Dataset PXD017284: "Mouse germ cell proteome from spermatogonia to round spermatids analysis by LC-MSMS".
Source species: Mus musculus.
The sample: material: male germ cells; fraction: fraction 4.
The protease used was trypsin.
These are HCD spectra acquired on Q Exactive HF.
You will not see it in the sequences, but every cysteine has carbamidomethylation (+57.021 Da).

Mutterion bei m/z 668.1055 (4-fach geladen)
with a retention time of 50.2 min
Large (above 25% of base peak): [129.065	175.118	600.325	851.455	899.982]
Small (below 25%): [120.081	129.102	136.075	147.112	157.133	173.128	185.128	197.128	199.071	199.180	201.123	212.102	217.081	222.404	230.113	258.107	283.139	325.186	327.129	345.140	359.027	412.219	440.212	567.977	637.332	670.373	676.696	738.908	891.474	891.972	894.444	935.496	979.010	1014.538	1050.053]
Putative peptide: GAESILAASAPPQHQERPGAVAIGSVR (prob. 90%)
Mods: none
Elemental formula: C114H189N37O37
Error: -4.3 ppm
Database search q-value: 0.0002
Protein: Ataxin-2-like protein (Atxn2l, Q7TQH0)
Protein's organism: Mus musculus
Peak identities:
y1: 175.118
y13++: 670.373
y14++: 738.908
y16++: 851.455
y16+++: 567.977
y17++: 899.982
y17+++: 600.325
y18++: 935.496
y19++: 979.010
y20++: 1014.538
y20+++: 676.696
y21++: 1050.053
b2: 129.065
b3: 258.107
b4: 345.140
y17-NH3++: 891.474
b4-H2O: 327.129
b5-H2O: 440.212
a3: 230.113
internal LA-CO: 157.133
internal SI-CO: 173.128
internal LA: 185.128
internal ES-H2O: 199.071
internal SI: 201.123
internal ES: 217.081
internal PGAV: 325.186
y17-NH3++ isotope: 891.972